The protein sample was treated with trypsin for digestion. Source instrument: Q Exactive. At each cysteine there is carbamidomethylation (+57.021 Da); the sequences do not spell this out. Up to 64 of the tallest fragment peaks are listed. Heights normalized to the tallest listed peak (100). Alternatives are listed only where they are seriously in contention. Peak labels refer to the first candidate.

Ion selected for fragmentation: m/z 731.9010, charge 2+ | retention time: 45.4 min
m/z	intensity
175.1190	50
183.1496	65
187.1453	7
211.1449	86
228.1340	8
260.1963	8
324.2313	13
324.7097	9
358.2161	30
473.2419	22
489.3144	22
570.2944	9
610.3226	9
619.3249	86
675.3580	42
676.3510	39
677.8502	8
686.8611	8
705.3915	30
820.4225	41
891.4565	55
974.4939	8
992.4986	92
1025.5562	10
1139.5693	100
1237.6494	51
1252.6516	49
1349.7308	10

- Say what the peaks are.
  m/z 175.1190: y1 +R
m/z 489.3144: y4 +SVK
m/z 705.3915: y6 +TD
m/z 820.4225: y7 +D
m/z 891.4565: y8 +A
m/z 992.4986: y9 +T
m/z 1139.5693: y10 +F
m/z 570.2944: y10^2
m/z 1252.6516: y11 +L
m/z 1349.7308: y12 +P
m/z 675.3580: y12^2
m/z 211.1449: b2 +LP
m/z 324.2313: b3 +L
m/z 974.4939: b9
m/z 183.1496: a2
m/z 358.2161: int. PLF

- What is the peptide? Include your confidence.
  {"LPLFTADTDSVKR": "very strong"}

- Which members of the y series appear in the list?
  y1, y4, y6, y7, y8, y9, y10, y11 and y12.

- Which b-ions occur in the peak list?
  b2, b3 and b9.

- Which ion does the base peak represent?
  Ion y10 is the peak at m/z 1139.5693: the last 10 residues (FTADTDSVKR), charge 1+.